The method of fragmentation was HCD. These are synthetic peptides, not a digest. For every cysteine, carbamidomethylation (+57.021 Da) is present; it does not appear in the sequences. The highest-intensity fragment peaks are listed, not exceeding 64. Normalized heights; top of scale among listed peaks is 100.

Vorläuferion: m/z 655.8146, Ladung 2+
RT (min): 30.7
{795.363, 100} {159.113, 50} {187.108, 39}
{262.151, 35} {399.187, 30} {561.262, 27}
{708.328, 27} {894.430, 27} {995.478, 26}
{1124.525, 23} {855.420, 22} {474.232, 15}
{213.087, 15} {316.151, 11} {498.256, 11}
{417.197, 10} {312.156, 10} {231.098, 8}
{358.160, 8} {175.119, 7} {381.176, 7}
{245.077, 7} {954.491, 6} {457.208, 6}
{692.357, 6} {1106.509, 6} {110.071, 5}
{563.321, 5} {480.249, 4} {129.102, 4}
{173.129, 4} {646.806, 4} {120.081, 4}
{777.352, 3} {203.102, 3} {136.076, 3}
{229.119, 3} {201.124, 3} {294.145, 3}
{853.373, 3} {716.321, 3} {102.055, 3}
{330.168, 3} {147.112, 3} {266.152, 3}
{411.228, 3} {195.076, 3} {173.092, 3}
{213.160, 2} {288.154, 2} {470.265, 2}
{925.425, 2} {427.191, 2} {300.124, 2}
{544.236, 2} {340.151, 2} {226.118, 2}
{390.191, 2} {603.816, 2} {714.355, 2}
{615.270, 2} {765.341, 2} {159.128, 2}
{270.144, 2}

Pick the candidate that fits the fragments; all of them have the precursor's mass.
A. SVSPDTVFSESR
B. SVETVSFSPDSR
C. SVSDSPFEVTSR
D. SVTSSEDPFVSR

Answer: B

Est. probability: 0.99
Labelled peaks:
175.119: y1 +R
262.151: y2 +S
474.232: y4 +PD
561.262: y5 +S
708.328: y6 +F
795.363: y7 +S
894.430: y8 +V
995.478: y9 +T
1124.525: y10 +E
187.108: b2 +SV
316.151: b3 +E
417.197: b4 +T
457.208: y4-NH3
544.236: y5-NH3
777.352: y7-H2O
1106.509: y10-H2O
399.187: b4-H2O
498.256: b5-H2O
159.113: a2
288.154: a3
646.806: prec-H2O++
173.129: internal-TV-CO
201.124: internal-TV
203.102: internal-ET-CO
213.087: internal-PD
229.119: internal-VE
231.098: internal-ET
312.156: internal-VET-H2O
330.168: internal-VET
102.055: Imm-E
120.081: Imm-F